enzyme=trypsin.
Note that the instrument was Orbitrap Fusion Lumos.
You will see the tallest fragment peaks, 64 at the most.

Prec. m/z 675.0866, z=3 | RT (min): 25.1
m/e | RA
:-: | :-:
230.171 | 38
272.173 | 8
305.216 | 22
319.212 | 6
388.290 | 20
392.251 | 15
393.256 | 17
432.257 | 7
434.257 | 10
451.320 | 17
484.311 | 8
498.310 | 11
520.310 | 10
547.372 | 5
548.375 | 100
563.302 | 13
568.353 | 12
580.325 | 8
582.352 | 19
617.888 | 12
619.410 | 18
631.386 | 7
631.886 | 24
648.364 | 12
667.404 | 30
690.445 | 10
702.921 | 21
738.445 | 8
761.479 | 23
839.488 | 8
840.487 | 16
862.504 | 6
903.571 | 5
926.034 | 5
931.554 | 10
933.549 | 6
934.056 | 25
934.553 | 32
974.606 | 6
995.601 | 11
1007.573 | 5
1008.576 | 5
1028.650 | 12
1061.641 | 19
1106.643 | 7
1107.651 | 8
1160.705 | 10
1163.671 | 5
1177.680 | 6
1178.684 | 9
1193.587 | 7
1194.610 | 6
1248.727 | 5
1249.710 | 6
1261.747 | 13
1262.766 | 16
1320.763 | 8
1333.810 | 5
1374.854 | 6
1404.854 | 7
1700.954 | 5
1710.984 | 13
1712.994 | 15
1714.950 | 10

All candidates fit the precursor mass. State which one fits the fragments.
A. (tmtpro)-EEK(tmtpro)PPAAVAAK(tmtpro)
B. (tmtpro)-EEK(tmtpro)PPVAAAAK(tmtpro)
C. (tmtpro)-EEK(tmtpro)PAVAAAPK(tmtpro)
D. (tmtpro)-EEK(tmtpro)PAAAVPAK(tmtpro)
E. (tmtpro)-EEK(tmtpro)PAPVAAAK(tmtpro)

It's C: (tmtpro)-EEK(tmtpro)PAVAAAPK(tmtpro).

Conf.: 99%
Fragment matches:
305.216  tag ion
434.257  b(1)
451.320  y(1)
498.310  b(3)^2
548.375  y(2)
563.302  b(2)
582.352  b(5)^2
619.410  y(3)
631.886  b(6)^2
667.404  b(7)^2
690.445  y(4)
702.921  b(8)^2
738.445  b(9)^2
761.479  y(5)
995.601  b(3)
1028.650  y(8)
1163.671  b(5)
1262.766  b(6)
1333.810  b(7)
1404.854  b(8)